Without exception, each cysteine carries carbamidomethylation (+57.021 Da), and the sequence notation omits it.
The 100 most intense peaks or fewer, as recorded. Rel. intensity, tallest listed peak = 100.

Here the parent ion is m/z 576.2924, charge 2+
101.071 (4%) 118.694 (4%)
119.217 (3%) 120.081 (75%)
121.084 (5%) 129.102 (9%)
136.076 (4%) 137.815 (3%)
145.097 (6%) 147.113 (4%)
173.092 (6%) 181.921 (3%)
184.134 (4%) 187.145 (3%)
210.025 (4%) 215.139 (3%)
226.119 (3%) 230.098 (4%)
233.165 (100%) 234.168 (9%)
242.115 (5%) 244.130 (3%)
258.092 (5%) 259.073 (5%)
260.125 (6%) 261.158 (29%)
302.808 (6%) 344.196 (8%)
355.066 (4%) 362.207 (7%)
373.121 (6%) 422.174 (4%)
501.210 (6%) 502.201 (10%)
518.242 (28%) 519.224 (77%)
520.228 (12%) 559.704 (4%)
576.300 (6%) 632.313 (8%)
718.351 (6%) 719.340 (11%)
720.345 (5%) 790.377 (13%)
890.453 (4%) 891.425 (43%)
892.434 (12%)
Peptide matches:
#1 FITASLPCN(deam)K - 0.99
PTMs: deamidation on N9
Elemental formula: C51H82N12O16S
Calculated monoisotopic mass: 1150.5692 Da
Mass error: +0.9 ppm
Share of listed intensity explained: 85%
Observed mass: 1150.570 Da
Residues the ladder does not order: F1-I2
Identified fragments: 233.165 a2, 519.224 y4, 120.081 immonium F, 891.425 y8, 261.158 b2, 790.377 y7, 892.434 y8 isotope, 520.228 y4 isotope, 719.340 y6, 502.201 y4-NH3, 234.168 a2 isotope, 129.102 y1-H2O, 632.313 y5, 344.196 b3-H2O, 362.207 b3, 145.097 int. TA-CO, 173.092 int. TA, 501.210 y4-H2O, 260.125 int. TAS, 373.121 int. PCN(deam), 242.115 int. TAS-H2O, 121.084 immonium F isotope, 258.092 int. PC, 720.345 y6 isotope, 147.113 y1, 422.174 y3, 890.453 b8, 230.098 int. PC-CO, 187.145 int. IT-CO, 244.130 y2-H2O, 215.139 int. IT

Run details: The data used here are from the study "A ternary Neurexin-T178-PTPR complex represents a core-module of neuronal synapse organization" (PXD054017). Species listed for the study: Mus musculus and Rattus norvegicus. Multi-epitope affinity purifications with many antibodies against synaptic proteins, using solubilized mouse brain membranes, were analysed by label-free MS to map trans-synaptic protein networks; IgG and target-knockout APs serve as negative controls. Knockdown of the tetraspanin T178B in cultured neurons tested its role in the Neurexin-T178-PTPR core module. Proteins were subjected to digestion with trypsin.